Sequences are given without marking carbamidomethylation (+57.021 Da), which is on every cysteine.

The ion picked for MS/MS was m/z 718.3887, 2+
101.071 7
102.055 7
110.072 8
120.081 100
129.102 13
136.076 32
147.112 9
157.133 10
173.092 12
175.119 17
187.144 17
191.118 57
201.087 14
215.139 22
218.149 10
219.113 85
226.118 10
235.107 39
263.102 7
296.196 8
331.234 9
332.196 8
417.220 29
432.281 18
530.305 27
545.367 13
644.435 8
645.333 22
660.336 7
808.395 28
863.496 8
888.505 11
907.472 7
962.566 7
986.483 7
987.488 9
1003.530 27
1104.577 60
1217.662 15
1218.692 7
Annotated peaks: 147.112 (y1) | 218.149 (y2) | 331.234 (y3) | 432.281 (y4) | 545.367 (y5) | 644.435 (y6) | 888.505 (y8) | 1003.530 (y9) | 1104.577 (y10) | 1217.662 (y11) | 219.113 (b2) | 332.196 (b3) | 129.102 (y1-18) | 986.483 (b9-18) | 191.118 (a2) | 187.144 (internal IT-28) | 215.139 (internal IT) | 102.055 (imm E) | 120.081 (imm F)
Peptide: FAITDDEVLTLAK (prob. 0.99)
Modified residues: none | Precursor error: +1.6 ppm | Backbone bonds with an ion: 10 of 12 | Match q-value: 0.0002 | Neutral mass: 1434.763 Da | Order not shown by the fragments: F1-A2, D6-E7

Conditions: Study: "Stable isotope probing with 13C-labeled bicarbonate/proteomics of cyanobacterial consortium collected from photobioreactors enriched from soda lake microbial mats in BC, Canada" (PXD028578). Organism(s): Phormidium sp. OSCR. Experimental condition: material: cell pellet; treatment: 13C-bicarbonate (2% 13C); setting: stirred photobioreactor, 16:8 h light:dark. Cleavage enzyme: trypsin. Fragment spectra were generated by HCD and measured on Q Exactive.